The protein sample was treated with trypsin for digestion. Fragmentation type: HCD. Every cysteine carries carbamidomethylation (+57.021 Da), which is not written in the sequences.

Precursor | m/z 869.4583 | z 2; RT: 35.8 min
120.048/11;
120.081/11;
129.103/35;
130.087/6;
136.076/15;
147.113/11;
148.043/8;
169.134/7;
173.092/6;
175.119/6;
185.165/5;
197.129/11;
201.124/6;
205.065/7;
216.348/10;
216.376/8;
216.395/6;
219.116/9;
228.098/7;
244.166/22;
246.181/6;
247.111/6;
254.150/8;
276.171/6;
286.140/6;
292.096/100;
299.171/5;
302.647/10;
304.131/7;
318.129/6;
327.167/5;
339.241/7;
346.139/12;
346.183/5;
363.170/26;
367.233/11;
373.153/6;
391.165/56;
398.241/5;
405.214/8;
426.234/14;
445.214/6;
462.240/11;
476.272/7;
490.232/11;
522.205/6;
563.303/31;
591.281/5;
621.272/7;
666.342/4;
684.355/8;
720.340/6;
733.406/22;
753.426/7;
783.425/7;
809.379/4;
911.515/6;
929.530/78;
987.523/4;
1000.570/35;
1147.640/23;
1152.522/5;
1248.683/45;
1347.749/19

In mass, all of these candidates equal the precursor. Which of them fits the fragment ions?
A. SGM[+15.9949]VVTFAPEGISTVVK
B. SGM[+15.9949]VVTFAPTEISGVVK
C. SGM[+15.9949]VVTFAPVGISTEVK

C

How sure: confident
Annotation: 292.096 b3, 929.530 y9, 391.165 b4, 1248.683 y12, 1000.570 y10, 129.103 y1-H2O, 563.303 y5, 363.170 a4, 1147.640 y11, 733.406 y7, 1347.749 y13, 426.234 b5-CH4SO, 120.081 imm F, 147.113 y1, 462.240 a5, 197.129 PV internal, 490.232 b5, 367.233 PVGI internal, 219.116 M[+15.9949]V-CO internal, 254.150 PVG internal, 169.134 PV-CO internal, 205.065 GM[+15.9949] internal, 476.272 y4, 304.131 GM[+15.9949]V internal, 228.098 b3-CH4SO, 373.153 b4-H2O, 247.111 M[+15.9949]V internal, 201.124 VT internal, 720.340 b7-H2O, 246.181 y2, 130.087 y1-NH3, 318.129 STE internal, 911.515 y9-H2O, 327.167 b4-CH4SO, 591.281 b6, 809.379 b8